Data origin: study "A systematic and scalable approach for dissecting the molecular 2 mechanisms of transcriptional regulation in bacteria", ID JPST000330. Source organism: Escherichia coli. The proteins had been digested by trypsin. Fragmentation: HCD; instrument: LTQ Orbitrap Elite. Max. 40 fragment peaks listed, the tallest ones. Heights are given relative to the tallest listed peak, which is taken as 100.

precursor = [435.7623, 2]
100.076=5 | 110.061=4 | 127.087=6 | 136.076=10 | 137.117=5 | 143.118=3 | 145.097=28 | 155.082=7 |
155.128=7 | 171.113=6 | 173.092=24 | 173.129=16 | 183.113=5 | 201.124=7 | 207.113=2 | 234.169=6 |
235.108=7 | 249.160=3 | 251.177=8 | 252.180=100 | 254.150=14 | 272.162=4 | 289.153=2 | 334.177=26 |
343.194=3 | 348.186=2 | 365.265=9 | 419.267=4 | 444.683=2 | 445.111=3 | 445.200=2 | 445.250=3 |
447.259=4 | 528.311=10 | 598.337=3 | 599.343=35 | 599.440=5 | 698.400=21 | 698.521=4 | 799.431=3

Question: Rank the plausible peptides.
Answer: ATVAYIPK[Label:13C(6)15N(2)] (confidence 99%)

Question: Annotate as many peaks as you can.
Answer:
* 136.076 = immonium Y
* 137.117 = y1-H2O
* 143.118 = VA-CO internal
* 145.097 = a2
* 155.082 = b2-H2O
* 155.128 = y1
* 171.113 = VA internal
* 173.092 = b2
* 173.129 = TV-CO internal
* 183.113 = TV-H2O internal
* 201.124 = TV internal
* 207.113 = AY-CO internal
* 234.169 = y2-H2O
* 235.108 = AY internal
* 252.180 = y2
* 254.150 = b3-H2O
* 272.162 = b3
* 334.177 = VAY internal
* 343.194 = b4
* 365.265 = y3
* 445.250 = AYIP internal
* 447.259 = VAYI internal